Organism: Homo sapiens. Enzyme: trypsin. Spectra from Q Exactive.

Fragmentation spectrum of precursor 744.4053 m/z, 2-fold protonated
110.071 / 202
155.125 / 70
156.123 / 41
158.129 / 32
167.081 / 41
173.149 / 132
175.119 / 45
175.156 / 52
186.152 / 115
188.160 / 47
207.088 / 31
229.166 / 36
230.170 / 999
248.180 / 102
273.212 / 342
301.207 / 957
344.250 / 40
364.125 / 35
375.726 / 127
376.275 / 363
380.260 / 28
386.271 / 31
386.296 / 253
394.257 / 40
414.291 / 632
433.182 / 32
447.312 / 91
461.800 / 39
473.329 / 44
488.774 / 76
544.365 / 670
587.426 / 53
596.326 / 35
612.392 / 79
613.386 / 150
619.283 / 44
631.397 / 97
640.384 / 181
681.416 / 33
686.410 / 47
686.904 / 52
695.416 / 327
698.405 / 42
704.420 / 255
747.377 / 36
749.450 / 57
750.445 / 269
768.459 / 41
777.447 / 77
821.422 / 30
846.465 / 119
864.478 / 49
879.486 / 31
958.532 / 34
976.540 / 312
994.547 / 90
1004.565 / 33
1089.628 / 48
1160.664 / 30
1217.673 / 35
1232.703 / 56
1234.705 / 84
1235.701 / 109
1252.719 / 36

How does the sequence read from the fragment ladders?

The 2+ precursor ion, m/z 744.4053, has neutral mass 1486.796 Da.

The y series is read from the C-terminus and starts from water plus a proton (19.018):
y1 376.275: +357.257 = K(+229.16)
y2 447.312: +71.037 = A
y3 544.365: +97.053 = P
The whole peptide (MH+) lies 943.44 above the last y ion, matching a gap (residues unknown)

b-ion ladder, read starting at the N-terminus, from a single proton (1.007):
b1 301.207: +300.200 = A with the terminal +229.16
b2 414.291: +113.084 = L/I
b4 640.384: +226.093 = a gap consistent with E + P
b5 777.447: +137.063 = H

Between the cleavages of b 777.447 and y 544.365, by the precursor mass: 167.00 = S(+79.97)

These singly charged ions give only part of the sequence: [TMT6plex]-AL(226.093 Da)HS[Phospho]PAK[TMT6plex]. Each L may be isoleucine.

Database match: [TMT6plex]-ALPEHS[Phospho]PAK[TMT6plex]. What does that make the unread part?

PE weighs 226.095, for the gap of 226.093.
The peptide's calculated mass is 1486.795 Da.

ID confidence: 0.99
Annotated peaks: 376.275 (y1), 447.312 (y2), 544.365 (y3), 301.207 (b1), 414.291 (b2), 640.384 (b4), 777.447 (b5), 613.386 (y4-H3PO4), 750.445 (y5-H3PO4), 375.726 (y5-H3PO4(2+)), 879.486 (y6-H3PO4), 976.540 (y7-H3PO4), 488.774 (y7-H3PO4(2+)), 1089.628 (y8-H3PO4), 846.465 (b6-H3PO4), 273.212 (a1), 386.296 (a2), 612.392 (a4), 749.450 (a5), 695.416 (parent-H3PO4(2+)), 110.071 (imm. H), 230.170 (whole tag)